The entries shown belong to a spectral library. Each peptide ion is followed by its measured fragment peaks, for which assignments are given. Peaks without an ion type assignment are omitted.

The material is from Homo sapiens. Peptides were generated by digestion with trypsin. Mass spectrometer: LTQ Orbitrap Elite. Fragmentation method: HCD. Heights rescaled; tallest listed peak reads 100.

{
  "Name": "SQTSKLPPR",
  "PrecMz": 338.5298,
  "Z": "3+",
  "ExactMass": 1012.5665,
  "peaks": [[101.072, 3, "Q immonium"], [158.094, 3, "y1-NH3"], [175.119, 38, "y1"], [185.116, 16, "y3++"], [199.071, 3, "b2-NH3"], [216.098, 19, "b2"], [216.134, 12, "internal SK"], [255.145, 5, "y2-NH3"], [272.172, 26, "y2"], [297.191, 3, "y5-NH3++"], [299.170, 4, "internal TSK-H2O"], [305.706, 4, "y5++"], [317.145, 3, "b3"], [317.181, 10, "internal TSK"], [351.216, 4, "y3-H2O"], [352.201, 5, "y3-NH3"], [369.225, 100, "y3"], [386.167, 4, "b4-H2O"], [399.745, 6, "y7++"], [430.266, 8, "internal TSKL"], [455.263, 6, "y8-NH3++"], [482.309, 21, "y4"], [610.403, 6, "y5"]]
}
Conf.: high

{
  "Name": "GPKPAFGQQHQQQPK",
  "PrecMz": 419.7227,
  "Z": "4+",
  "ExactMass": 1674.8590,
  "peaks": [[101.071, 9, "Q immonium"], [110.072, 11, "H immonium"], [120.081, 100, "F immonium"], [127.087, 12, "a2"], [129.103, 23, "y1-H2O"], [147.113, 6, "y1"], [155.082, 6, "b2"], [169.097, 4, "internal PA"], [186.088, 6, "internal GQ"], [226.156, 11, "y2-H2O"], [244.166, 31, "y2"], [265.166, 8, "b3-H2O"], [283.178, 7, "b3"], [354.214, 5, "y3-H2O"], [380.234, 3, "b4"], [383.204, 5, "y6++"], [433.258, 9, "b5-H2O"], [438.721, 8, "y7-NH3++"], [451.266, 41, "b5"], [502.749, 10, "y8-NH3++"], [531.261, 9, "y9-NH3++"], [539.773, 27, "y9++"], [604.794, 3, "y10-NH3++"], [611.314, 3, "y5-NH3"], [613.308, 5, "y10++"], [613.808, 5, "y10++ 13C"], [628.345, 9, "y5"], [697.346, 3, "y12++"], [765.401, 7, "y6"], [893.459, 3, "y7"]]
}
Conf.: high

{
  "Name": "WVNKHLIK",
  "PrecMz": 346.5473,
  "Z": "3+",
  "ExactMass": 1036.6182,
  "peaks": [[101.108, 3, "K immonium"], [110.072, 21, "H immonium"], [129.103, 100, "y1-H2O"], [130.087, 31, "y1-NH3"], [147.113, 49, "y1"], [159.092, 31, "W immonium"], [258.161, 4, "a2"], [260.197, 7, "y2"], [340.872, 7, "precursor-NH3+++"], [364.235, 4, "internal HLI"], [368.230, 3, "y6-NH3++"], [373.282, 5, "y3"], [376.742, 3, "y6++"], [426.280, 3, "y7++"], [510.339, 7, "y4"], [752.481, 3, "y6"]]
}
Conf.: high

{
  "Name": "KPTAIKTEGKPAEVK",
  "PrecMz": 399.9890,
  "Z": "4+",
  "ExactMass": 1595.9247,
  "peaks": [[102.055, 5, "E immonium"], [129.103, 100, "y1-H2O"], [130.087, 12, "y1-NH3"], [141.103, 5, "internal PA-CO"], [145.097, 3, "internal TA-CO"], [147.113, 17, "y1"], [169.098, 5, "internal PA"], [171.113, 9, "internal PT-CO"], [173.093, 5, "internal TA"], [181.098, 6, "internal PT-H2O"], [186.124, 8, "internal GK"], [199.109, 6, "internal PT"], [201.088, 2, "internal AE"], [226.155, 5, "b2"], [242.188, 4, "internal IK"], [246.182, 23, "y2"], [252.135, 4, "internal PTA-H2O"], [270.146, 8, "internal PTA"], [272.161, 18, "y5++"], [298.140, 14, "internal PAE"], [381.213, 6, "b4-NH3"], [383.227, 6, "internal PTAI"], [395.733, 4, "precursor-NH3++++"], [395.984, 6, "precursor-NH3++++ 13C"], [397.209, 6, "internal PAEV"], [398.244, 3, "b4"], [446.260, 9, "y4"], [457.933, 3, "y13+++"], [463.769, 3, "b9++"], [479.764, 7, "y9++"], [484.278, 3, "b14+++"], [490.286, 12, "y14+++"], [490.618, 13, "y14+++ 13C"], [494.299, 4, "b5-NH3"], [511.326, 8, "b5"], [519.299, 3, "b10-NH3++"], [543.316, 29, "y5"], [600.349, 4, "y11++"], [635.869, 4, "y12++"], [677.390, 2, "y13-H2O++"], [686.399, 11, "y13++"], [728.430, 7, "y7"], [857.474, 3, "y8"], [940.508, 3, "y9-H2O"], [958.522, 5, "y9"], [1086.614, 3, "y10"]]
}
Conf.: high